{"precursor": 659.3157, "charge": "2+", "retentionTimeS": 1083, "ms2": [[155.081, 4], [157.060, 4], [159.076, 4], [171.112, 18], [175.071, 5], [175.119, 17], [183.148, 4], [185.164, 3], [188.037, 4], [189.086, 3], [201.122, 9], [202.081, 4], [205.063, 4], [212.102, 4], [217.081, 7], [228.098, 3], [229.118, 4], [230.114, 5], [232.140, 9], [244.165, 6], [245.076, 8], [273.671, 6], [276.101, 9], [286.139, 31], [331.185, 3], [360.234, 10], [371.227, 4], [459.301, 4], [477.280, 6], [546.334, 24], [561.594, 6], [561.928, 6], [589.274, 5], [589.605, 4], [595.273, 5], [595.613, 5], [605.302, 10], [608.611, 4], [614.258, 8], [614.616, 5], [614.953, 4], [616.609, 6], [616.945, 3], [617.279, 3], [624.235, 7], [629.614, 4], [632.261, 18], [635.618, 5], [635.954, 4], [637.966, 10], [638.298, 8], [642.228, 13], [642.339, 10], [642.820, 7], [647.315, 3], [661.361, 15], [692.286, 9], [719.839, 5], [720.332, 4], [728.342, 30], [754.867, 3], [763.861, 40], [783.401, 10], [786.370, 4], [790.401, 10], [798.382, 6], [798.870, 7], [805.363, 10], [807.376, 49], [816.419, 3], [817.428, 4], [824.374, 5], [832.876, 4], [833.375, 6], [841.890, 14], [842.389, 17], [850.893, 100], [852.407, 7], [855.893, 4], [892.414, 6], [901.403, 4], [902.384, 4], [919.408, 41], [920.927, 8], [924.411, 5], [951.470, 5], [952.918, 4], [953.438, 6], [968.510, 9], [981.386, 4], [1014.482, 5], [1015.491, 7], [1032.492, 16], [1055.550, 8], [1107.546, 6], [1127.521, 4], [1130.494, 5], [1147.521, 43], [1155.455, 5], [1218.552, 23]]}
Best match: VADINLRGESED [secure]
Mods: none | Molecular formula: C53H88N16O23 | Calculated monoisotopic mass: 1316.6208 Da | Cleavages seen: 8 of 11 | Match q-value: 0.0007 | Precursor neutral mass: 1316.617 Da
Peak assignments: b2+ = 171.11; y2-H2O+ = 245.08; b3+ = 286.14; y6+ = 692.29; y7+ = 805.36; y8-H2O+ = 901.40; y8-NH3+ = 902.38; y8+ = 919.41; b9+ = 968.51; y9-H2O+ = 1014.48; y9+ = 1032.49; b10+ = 1055.55; y10-NH3+ = 1130.49; y10+ = 1147.52; y11+ = 1218.55

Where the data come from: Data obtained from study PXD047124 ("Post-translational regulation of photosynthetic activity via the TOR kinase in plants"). The biological source of the sample is Nicotiana benthamiana. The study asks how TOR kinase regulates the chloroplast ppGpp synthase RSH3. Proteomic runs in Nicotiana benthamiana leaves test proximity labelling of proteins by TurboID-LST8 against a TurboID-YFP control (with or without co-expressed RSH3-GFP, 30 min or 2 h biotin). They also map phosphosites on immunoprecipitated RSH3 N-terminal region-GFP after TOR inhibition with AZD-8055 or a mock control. The sample: material: leaf; treatment: vehicle (DMSO). For digestion, trypsin was used. Instrument: Q Exactive; fragmentation: HCD.